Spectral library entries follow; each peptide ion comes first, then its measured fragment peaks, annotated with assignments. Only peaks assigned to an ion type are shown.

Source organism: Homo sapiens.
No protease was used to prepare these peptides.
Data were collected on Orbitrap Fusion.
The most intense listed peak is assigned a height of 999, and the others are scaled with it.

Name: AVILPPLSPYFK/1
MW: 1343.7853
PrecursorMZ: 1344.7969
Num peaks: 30
143.118 24 a2
171.113 73 b2
183.149 18 internal LP-CO
211.145 12 internal LP
233.129 20 internal PY-CO
261.123 53 internal PY
276.170 11 y2-H2O
280.166 16 internal PLS-H2O
284.197 163 b3
294.182 94 y2
298.176 32 internal PLS
308.197 111 internal LPP
348.156 44 internal SPY
395.230 314 internal PPLS
408.193 40 internal PYF
457.245 57 y3
466.340 17 a5
494.336 21 b5
495.221 16 internal SPYF
536.290 15 y4-H2O
554.298 341 y4
591.386 14 b6
641.330 171 y5
655.344 50 internal PPLSPY
754.411 23 y6
791.503 23 b8
851.468 174 y7
930.513 153 y8-H2O
948.521 999 y8
1061.604 30 y9
Match confidence: very strong

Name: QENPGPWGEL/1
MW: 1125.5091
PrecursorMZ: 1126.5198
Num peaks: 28
159.092 60 imm(W)
252.134 54 internal PGP
258.108 44 b2
341.161 164 internal GPW
372.147 54 b3
398.182 29 internal GPWG
438.215 140 internal PGPW
470.204 196 internal PWGE
495.236 167 internal PGPWG
504.246 49 y4
508.216 74 b5-H2O
509.200 85 b5-NH3
526.228 11 b5
583.287 33 y5-H2O
601.299 463 y5
624.279 322 internal PGPWGE
640.312 13 y6-H2O
658.321 160 y6
737.365 84 y7-H2O
755.374 999 y7
791.348 19 b7-H2O
792.331 47 b7-NH3
809.358 15 b7
848.379 13 b8-H2O
849.352 33 b8-NH3
869.413 21 y8
995.419 14 b9
1108.501 80 p-H2O
Match confidence: very strong

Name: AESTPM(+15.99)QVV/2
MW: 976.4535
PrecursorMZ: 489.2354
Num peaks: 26
102.055 231 imm(E)
118.086 297 y1
173.092 853 a2
201.087 651 b2
217.155 124 y2
270.109 150 b3-H2O
288.119 45 b3
327.204 85 y3-H2O
345.213 30 y3
371.158 159 b4-H2O
373.155 999 internal PM(+15.99)Q
375.171 84 internal M(+15.99)QV
389.167 52 b4
433.176 45 internal STPM(+15.99)
468.212 71 b5-H2O
472.223 338 internal PM(+15.99)QV
474.203 44 internal TPM(+15.99)Q
486.221 107 b5
525.305 75 y5-CH4SO
569.256 34 b6-CH4SO
572.276 72 y5-NH3
589.301 182 y5
615.243 69 b6-H2O
633.255 107 b6
743.301 73 b7-H2O
761.311 58 b7
Match confidence: very strong

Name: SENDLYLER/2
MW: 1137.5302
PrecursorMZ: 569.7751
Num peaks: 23
102.055 60 imm(E)
136.076 185 imm(Y)
175.119 172 y1
189.087 403 a2
199.071 16 b2-H2O
215.140 47 internal LE-CO
217.082 231 b2
230.078 61 internal ND
243.134 49 internal LE
249.161 22 internal LY-CO
277.155 16 internal LY
304.162 95 y2
343.162 38 internal NDL
400.219 20 y3-NH3
417.247 194 y3
446.153 67 b4
560.768 44 p-H2O++
563.285 23 y4-NH3
580.309 652 y4
693.395 526 y5
808.422 384 y6
905.437 223 y7-NH3
922.464 999 y7
Match confidence: very strong